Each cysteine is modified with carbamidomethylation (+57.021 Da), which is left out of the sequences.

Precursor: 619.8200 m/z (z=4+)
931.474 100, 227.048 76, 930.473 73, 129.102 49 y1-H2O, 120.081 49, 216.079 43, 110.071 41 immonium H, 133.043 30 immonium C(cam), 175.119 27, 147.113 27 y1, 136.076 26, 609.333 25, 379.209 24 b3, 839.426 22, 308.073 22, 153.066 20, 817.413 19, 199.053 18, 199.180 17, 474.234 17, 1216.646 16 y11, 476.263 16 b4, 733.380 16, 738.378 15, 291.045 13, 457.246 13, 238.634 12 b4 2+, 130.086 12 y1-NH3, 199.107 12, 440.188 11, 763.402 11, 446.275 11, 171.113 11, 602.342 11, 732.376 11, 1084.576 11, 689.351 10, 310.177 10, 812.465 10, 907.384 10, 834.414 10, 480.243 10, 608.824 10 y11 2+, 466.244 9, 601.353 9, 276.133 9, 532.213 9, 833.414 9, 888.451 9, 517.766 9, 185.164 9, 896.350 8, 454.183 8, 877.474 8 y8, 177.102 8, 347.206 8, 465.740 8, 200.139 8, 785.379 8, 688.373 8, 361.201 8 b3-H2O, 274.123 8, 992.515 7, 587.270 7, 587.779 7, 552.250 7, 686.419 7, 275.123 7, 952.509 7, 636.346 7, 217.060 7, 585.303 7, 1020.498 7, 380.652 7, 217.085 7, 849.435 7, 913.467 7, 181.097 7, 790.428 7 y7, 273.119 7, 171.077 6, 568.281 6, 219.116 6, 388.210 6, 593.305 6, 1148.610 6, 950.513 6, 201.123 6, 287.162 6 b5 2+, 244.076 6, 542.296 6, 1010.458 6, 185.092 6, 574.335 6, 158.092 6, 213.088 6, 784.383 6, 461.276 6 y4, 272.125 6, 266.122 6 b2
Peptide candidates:
#1 HQLPPLQTNACPELSSLEKGEK (confidence 90%)
Modified residues: only the fixed ones | Formula: C106H174N30O36S | Calculated monoisotopic mass: 2475.2428 Da | Cleavages seen: 9 of 21 | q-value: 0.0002 | Protein: Protein HEXIM1 (Hexim1, Q8R409)
Apparently also in the isolation window: CM[+15.9949]PTFQFYK, charge 2, m/z 619.27; its peaks: b2 308.07, y2 310.18, y3 457.25, y4 585.30, y5 732.38, y7 930.47

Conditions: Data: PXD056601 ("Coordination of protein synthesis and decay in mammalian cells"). The sample comes from Mus musculus. The proteins underwent trypsin digestion. MS/MS on Orbitrap Exploris 480, fragmentation by HCD.